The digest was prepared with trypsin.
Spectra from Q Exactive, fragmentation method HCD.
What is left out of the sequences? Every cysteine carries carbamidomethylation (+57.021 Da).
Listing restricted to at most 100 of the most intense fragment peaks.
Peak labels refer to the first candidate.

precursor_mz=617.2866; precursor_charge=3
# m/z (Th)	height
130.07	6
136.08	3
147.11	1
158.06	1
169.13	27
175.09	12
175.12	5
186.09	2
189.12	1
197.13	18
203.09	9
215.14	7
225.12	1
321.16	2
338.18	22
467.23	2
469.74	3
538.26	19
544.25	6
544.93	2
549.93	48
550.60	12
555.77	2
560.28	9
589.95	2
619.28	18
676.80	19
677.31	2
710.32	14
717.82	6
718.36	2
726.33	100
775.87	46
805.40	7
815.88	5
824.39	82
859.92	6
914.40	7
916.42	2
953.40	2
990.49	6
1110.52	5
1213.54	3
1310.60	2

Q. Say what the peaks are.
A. y1 (175.12); y2 (338.18); y3 (467.23); y4 (538.26); y6 (710.32); y8 (953.40); y10(2+) (619.28); y11(2+) (676.80); y12(2+) (726.33); y13(2+) (775.87); y14(2+) (824.39); y14(3+) (549.93); y15(2+) (859.92); b2 (203.09); y2-NH3 (321.16); y12-NH3(2+) (717.82); y14-NH3(2+) (815.88); a2 (175.09); internal-PV-CO (169.13); internal-PV (197.13); immonium Y (136.08)

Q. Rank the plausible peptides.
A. MAPVVDRQNEGDAEYR
Confidence in the match: very high